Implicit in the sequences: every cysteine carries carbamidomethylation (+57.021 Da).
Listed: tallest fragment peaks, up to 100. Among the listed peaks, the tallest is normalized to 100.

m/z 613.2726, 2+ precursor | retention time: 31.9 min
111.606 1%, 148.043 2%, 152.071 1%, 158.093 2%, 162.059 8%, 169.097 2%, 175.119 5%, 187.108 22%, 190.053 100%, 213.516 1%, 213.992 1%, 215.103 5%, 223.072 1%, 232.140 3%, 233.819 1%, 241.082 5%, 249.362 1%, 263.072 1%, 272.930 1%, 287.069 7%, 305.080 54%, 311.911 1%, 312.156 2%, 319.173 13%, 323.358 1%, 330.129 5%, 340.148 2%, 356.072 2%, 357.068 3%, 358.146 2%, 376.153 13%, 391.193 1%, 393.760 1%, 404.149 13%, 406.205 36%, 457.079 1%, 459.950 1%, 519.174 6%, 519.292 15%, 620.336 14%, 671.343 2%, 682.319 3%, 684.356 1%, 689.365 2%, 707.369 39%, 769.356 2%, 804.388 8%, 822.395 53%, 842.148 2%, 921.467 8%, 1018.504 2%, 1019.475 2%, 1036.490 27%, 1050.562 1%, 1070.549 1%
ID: (ac)-M(ox)DVDSTISSGR 0.99
Modified residues: acetylation on the N-terminus and oxidation on M1 | Elemental formula: C47H80N14O22S | Share of listed intensity explained: 91% | Organism: Homo sapiens | Measured neutral mass: 1224.531 Da | Order not shown by the fragments: none
Peak assignments:
- 190.053: b1
- 305.080: b2
- 822.395: y8
- 707.369: y7
- 406.205: y4
- 1036.490: y10
- 187.108: internal-DV-CO
- 519.292: y5
- 620.336: y6
- 404.149: b3
- 319.173: y3
- 376.153: a3
- 162.059: a1
- 921.467: y9
- 804.388: y8-H2O
- 287.069: b2-H2O
- 519.174: b4
- 330.129: internal-DVD
- 241.082: b2-CH4SO
- 175.119: y1
- 215.103: internal-DV
- 232.140: y2
- 158.093: y1-NH3
- 689.365: y7-H2O
- 340.148: b3-CH4SO

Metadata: The sample under study is from Homo sapiens. MS/MS fragmentation: HCD.